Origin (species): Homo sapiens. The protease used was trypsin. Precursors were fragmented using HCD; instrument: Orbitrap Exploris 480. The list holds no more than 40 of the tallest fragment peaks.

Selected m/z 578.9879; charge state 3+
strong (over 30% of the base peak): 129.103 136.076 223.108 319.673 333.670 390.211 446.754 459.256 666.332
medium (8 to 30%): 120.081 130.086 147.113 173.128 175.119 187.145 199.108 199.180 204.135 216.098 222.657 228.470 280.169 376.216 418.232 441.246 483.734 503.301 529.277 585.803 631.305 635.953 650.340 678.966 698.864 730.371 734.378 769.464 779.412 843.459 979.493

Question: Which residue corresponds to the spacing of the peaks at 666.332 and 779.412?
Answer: The match is leucine or isoleucine (L/I): gap 113.080, residue mass 113.084.

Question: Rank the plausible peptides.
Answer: VRGESHLLLVGDPGTGK [99%]

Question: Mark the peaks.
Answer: 120.081 [b2-NH3^2+], 129.103 [y1-H2O], 130.086 [y1-NH3], 147.113 [y1], 204.135 [y2], 216.098 [int(GTG)], 333.670 [b6^2+], 390.211 [b7^2+], 441.246 [y5-H2O], 446.754 [b8^2+], 459.256 [y5], 503.301 [b9^2+], 529.277 [b5], 631.305 [y7], 666.332 [b6], 730.371 [y8], 779.412 [b7], 843.459 [y9]

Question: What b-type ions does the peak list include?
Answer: b5, b6, b7, b8 and b9.

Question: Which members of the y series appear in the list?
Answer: y1, y2, y5, y7, y8 and y9.